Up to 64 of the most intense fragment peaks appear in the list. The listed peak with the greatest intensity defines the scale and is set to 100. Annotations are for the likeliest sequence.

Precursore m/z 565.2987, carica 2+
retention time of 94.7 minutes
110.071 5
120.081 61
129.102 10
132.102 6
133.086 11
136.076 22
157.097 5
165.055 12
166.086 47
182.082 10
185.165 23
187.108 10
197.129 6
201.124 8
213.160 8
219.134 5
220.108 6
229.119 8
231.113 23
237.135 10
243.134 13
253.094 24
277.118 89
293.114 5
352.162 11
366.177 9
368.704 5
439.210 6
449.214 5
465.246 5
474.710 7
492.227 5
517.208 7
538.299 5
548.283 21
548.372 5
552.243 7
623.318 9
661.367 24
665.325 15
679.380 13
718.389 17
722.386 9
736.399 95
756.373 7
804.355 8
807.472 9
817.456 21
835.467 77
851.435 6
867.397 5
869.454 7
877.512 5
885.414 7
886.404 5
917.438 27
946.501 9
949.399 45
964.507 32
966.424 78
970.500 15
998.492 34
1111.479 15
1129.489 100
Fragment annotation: {"166.086": "y(1)", "237.135": "b(2)", "352.162": "b(3)", "465.246": "b(4)", "679.380": "b(6)", "736.399": "b(7)", "368.704": "b(7)^2", "835.467": "b(8)", "964.507": "b(9)", "277.118": "y(2)-H2O", "548.283": "b(5)-H2O", "661.367": "b(6)-H2O", "718.389": "b(7)-H2O", "817.456": "b(8)-H2O", "946.501": "b(9)-H2O", "807.472": "a(8)", "129.102": "internal GV-CO", "157.097": "internal GV", "201.124": "internal DL-CO", "229.119": "internal DL", "253.094": "internal HD", "366.177": "internal HDL", "110.071": "immonium H", "120.081": "immonium F"}
Putative peptide: VHDLTIGVEF, 99%
Modifications: none
Chemical formula: C52H80N12O16
Theoretical neutral mass: 1128.5815 Da
Error: +1.2 ppm
Measured neutral mass: 1128.583 Da
Stretches of unproven order: V1-H2, T5-I6

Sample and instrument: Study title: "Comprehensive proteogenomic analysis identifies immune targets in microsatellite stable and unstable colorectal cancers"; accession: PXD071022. The specimen is from Homo sapiens. Recorded for this sample: material: primary tumor tissue (colon); clinical group: colorectal adenocarcinoma; extract: HLA class I peptides (W6/32 immunoprecipitation). A protease was not used on the sample before the peptides were measured. Measurements were performed with Orbitrap Ascend as the instrument.